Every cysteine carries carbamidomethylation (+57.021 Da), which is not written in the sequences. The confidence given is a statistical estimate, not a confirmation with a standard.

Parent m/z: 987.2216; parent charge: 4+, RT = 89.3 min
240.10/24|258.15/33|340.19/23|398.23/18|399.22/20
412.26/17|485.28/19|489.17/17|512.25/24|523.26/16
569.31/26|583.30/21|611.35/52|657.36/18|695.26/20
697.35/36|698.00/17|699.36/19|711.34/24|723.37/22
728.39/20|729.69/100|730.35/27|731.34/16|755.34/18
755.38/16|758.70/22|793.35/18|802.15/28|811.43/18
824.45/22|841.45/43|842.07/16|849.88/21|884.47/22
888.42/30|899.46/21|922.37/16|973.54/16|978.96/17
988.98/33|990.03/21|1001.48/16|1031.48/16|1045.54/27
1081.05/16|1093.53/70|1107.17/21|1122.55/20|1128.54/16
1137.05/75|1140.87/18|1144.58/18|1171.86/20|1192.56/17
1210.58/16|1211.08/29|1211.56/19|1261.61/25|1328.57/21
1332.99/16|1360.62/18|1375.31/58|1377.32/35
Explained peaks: no assignments
Call: no peptide assigned

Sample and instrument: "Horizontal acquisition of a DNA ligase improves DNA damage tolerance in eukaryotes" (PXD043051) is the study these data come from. The sample was taken from Adineta vaga. Bdelloid rotifer Adineta vaga was exposed to X-ray radiation and its soluble proteome was compared with non-irradiated animals at several times after irradiation. The aim was to find proteins induced by ionizing radiation, such as a horizontally acquired DNA ligase. Sample details: material: whole animal soluble protein extract. The enzyme used for digestion was trypsin. Which instrument? timsTOF Pro.